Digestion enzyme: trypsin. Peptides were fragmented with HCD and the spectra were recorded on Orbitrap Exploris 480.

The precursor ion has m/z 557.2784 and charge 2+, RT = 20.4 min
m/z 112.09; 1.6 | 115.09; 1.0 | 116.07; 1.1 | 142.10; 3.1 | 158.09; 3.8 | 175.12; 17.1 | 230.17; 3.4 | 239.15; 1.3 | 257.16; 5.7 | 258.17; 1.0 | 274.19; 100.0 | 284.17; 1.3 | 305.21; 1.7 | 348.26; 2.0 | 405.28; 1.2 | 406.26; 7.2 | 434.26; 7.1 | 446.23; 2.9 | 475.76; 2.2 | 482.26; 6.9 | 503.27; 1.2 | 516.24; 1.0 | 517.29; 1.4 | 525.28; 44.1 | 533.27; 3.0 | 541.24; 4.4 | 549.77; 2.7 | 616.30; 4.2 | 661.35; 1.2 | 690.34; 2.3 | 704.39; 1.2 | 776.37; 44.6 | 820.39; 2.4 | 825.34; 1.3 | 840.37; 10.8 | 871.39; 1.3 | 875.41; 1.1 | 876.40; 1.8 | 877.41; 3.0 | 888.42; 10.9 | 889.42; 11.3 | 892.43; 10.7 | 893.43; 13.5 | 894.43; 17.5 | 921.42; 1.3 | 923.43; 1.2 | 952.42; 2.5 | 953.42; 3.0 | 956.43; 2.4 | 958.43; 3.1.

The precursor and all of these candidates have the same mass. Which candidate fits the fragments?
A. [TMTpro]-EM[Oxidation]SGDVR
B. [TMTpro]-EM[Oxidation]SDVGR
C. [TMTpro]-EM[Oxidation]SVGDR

The answer is A. Count of matched b and y ions: 6 for A, 4 for B and 4 for C.

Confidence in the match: 0.99
Labelled peaks:
R-NH3 immonium	112.09
y1-NH3	158.09
y1	175.12
y2-NH3	257.16
y2	274.19
tag ion	305.21
a1	406.26
b1	434.26
y4	446.23
y5-NH3	516.24
b2-CH4SO	517.29
precursor-CH4SO^2	525.28
y5	533.27
y6-CH4SO	616.30
b4-CH4SO	661.35
b5-CH4SO	776.37
b5	840.37
b6-H2O	921.42